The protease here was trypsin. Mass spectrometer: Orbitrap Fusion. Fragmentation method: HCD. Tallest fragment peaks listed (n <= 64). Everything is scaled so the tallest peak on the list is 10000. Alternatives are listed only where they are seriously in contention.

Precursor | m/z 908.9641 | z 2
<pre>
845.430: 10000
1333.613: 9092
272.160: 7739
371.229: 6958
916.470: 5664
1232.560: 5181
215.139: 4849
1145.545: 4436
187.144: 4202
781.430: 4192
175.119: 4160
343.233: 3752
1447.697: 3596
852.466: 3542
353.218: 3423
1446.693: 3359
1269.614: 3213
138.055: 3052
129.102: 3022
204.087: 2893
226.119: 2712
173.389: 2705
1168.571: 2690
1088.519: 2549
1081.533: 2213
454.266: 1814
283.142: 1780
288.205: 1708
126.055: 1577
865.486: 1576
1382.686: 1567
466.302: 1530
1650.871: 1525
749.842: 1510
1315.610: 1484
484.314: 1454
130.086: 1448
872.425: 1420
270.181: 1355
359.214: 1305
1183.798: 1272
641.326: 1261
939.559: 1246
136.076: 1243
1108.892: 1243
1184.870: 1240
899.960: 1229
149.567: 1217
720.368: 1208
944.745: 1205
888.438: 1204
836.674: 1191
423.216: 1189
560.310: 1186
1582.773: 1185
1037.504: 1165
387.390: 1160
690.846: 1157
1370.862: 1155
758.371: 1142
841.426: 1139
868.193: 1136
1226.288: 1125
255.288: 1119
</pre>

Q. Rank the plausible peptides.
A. TIGVLTSGGDAPAM[+15.9949]NAAVR
Confidence in the match: secure, 99%

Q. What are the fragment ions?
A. 175.119: y1; 845.430: y8; 916.470: y9; 1088.519: y11; 1145.545: y12; 1232.560: y13; 1333.613: y14; 1446.693: y15; 215.139: b2; 272.160: b3; 371.229: b4; 484.314: b5; 781.430: y8-CH4SO; 852.466: y9-CH4SO; 1081.533: y12-CH4SO; 1168.571: y13-CH4SO; 1315.610: y14-H2O; 353.218: b4-H2O; 466.302: b5-H2O; 1269.614: b14-H2O; 187.144: a2; 343.233: a4; 899.960: p-H2O^2; 270.181: int IGV; 1447.697: y15 iso1

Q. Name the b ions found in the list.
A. b2, b3, b4 and b5.